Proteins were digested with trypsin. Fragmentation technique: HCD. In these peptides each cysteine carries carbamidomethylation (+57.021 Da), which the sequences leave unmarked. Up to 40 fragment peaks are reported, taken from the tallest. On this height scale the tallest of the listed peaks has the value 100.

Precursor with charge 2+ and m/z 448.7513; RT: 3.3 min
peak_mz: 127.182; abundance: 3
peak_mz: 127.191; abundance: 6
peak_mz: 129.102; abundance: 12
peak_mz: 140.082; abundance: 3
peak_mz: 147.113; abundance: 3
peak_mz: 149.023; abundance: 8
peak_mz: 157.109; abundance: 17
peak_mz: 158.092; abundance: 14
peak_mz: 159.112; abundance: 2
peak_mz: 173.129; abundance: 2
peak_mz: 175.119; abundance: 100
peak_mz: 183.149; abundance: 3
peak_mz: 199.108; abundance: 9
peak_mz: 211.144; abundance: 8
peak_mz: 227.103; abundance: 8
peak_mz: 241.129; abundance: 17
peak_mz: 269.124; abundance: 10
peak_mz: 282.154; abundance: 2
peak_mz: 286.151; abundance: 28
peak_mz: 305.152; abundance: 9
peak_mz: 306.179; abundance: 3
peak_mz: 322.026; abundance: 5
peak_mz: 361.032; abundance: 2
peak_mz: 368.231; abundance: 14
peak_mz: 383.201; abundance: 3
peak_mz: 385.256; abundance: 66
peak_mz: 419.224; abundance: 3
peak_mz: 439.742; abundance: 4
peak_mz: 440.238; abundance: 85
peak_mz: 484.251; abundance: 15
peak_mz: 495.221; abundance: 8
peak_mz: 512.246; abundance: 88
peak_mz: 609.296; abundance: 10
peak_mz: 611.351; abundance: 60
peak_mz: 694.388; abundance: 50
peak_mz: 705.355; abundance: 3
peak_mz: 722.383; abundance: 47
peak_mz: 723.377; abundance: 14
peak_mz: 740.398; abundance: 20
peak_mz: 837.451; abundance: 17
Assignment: REPEPLR (70%); REPPELR (5%)
The order of two neighbouring residues is in doubt.
Annotation (top candidate):
peak_mz: 127.182; abundance: 3; annotation: n/a
peak_mz: 127.191; abundance: 6; annotation: n/a
peak_mz: 129.102; abundance: 12; annotation: n/a
peak_mz: 140.082; abundance: 3; annotation: n/a
peak_mz: 147.113; abundance: 3; annotation: n/a
peak_mz: 149.023; abundance: 8; annotation: n/a
peak_mz: 157.109; abundance: 17; annotation: y1-H2O
peak_mz: 158.092; abundance: 14; annotation: y1-NH3
peak_mz: 159.112; abundance: 2; annotation: n/a
peak_mz: 173.129; abundance: 2; annotation: n/a
peak_mz: 175.119; abundance: 100; annotation: y1
peak_mz: 183.149; abundance: 3; annotation: internal PL-CO
peak_mz: 199.108; abundance: 9; annotation: internal EP-CO
peak_mz: 211.144; abundance: 8; annotation: internal PL
peak_mz: 227.103; abundance: 8; annotation: internal EP
peak_mz: 241.129; abundance: 17; annotation: n/a
peak_mz: 269.124; abundance: 10; annotation: b2-NH3
peak_mz: 282.154; abundance: 2; annotation: n/a
peak_mz: 286.151; abundance: 28; annotation: b2
peak_mz: 305.152; abundance: 9; annotation: b5 2+
peak_mz: 306.179; abundance: 3; annotation: y5 2+
peak_mz: 322.026; abundance: 5; annotation: n/a
peak_mz: 361.032; abundance: 2; annotation: n/a
peak_mz: 368.231; abundance: 14; annotation: y3-NH3
peak_mz: 383.201; abundance: 3; annotation: b3
peak_mz: 385.256; abundance: 66; annotation: y3
peak_mz: 419.224; abundance: 3; annotation: n/a
peak_mz: 439.742; abundance: 4; annotation: prec-H2O 2+
peak_mz: 440.238; abundance: 85; annotation: prec-NH3 2+
peak_mz: 484.251; abundance: 15; annotation: a4
peak_mz: 495.221; abundance: 8; annotation: b4-NH3
peak_mz: 512.246; abundance: 88; annotation: b4
peak_mz: 609.296; abundance: 10; annotation: b5
peak_mz: 611.351; abundance: 60; annotation: y5
peak_mz: 694.388; abundance: 50; annotation: a6
peak_mz: 705.355; abundance: 3; annotation: b6-NH3
peak_mz: 722.383; abundance: 47; annotation: b6
peak_mz: 723.377; abundance: 14; annotation: n/a
peak_mz: 740.398; abundance: 20; annotation: y6
peak_mz: 837.451; abundance: 17; annotation: n/a